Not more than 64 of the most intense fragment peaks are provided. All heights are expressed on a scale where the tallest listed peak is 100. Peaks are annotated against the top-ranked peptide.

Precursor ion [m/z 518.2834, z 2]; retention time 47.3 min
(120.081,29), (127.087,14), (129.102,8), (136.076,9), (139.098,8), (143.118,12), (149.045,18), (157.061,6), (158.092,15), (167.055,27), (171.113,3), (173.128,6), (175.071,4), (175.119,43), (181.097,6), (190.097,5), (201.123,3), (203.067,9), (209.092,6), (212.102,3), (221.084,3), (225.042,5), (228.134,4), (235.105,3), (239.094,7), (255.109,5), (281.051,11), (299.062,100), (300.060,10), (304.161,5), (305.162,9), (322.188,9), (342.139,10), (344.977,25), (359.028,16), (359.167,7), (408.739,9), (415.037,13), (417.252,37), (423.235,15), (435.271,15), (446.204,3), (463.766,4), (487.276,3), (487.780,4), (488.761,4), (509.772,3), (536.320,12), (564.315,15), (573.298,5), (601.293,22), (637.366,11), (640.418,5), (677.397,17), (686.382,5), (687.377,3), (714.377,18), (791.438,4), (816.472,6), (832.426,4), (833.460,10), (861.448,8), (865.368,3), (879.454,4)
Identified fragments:
| m/z | ion |
|---|---|
| 120.081 | imm F |
| 158.092 | y1-NH3 |
| 175.071 | a2 |
| 175.119 | y1 |
| 203.067 | b2 |
| 305.162 | y2-NH3 |
| 322.188 | y2 |
| 342.139 | b3-NH3 |
| 359.167 | b3 |
| 408.739 | y6-NH3^2+ |
| 417.252 | y6^2+ |
| 435.271 | y3 |
| 509.772 | precursor-NH3^2+ |
| 564.315 | y4 |
| 573.298 | a5 |
| 601.293 | b5 |
| 677.397 | y5 |
| 686.382 | a6 |
| 714.377 | b6 |
| 816.472 | y6-NH3 |
| 861.448 | b7 |
Proposed peptides:
#1 SDRLELFR (99%)
Elemental formula: C45H74N14O14; Theoretical neutral mass: 1034.5509 Da; Precursor error: +1.3 ppm; Matched intensity: 41%; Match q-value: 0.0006; Protein: Uncharacterized protein (PTSG_02304, F2U1T7); Location: 1823-1830; Protein's organism: Salpingoeca rosetta

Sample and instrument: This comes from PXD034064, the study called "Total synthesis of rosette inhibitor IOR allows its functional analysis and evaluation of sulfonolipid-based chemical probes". Digestion was done with trypsin.